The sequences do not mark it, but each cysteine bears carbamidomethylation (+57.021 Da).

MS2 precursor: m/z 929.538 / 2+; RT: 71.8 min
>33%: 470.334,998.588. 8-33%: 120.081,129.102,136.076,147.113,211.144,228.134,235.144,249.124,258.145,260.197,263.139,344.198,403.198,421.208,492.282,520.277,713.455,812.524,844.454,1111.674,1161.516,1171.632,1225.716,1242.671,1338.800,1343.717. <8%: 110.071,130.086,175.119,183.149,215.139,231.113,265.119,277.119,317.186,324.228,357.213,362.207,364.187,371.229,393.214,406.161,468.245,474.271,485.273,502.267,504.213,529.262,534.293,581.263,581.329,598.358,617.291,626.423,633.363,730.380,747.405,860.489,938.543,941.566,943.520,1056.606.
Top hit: VYTGVLNIGEVSGVPIIK (prob. 0.99)
Modifications: none; Formula: C86H144N20O25; Bonds covered: 14 of 17; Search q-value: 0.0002; Measured neutral mass: 1857.061 Da
Interpreted peaks: 129.102 (y1-H2O); 130.086 (y1-NH3); 136.076 (Y immonium); 147.113 (y1); 183.149 (int(PI-CO)); 211.144 (int(PI)); 228.134 (int(LN)); 235.144 (a2); 258.145 (int(TGV)); 260.197 (y2); 263.139 (b2); 265.119 (int(YT)); 324.228 (int(PII)); 364.187 (b3); 371.229 (int(TGVL)); 393.214 (a4); 403.198 (b4-H2O); 421.208 (b4); 470.334 (y4); 492.282 (a5); 502.267 (b5-H2O); 520.277 (b5); 626.423 (y6); 633.363 (b6); 713.455 (y7); 730.380 (b7-NH3); 747.405 (b7); 812.524 (y8); 860.489 (b8); 941.566 (y9); 998.588 (y10); 1111.674 (y11); 1225.716 (y12); 1338.800 (y13)

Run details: The proteins underwent trypsin digestion. How were the spectra acquired? On Orbitrap Exploris 480, using HCD.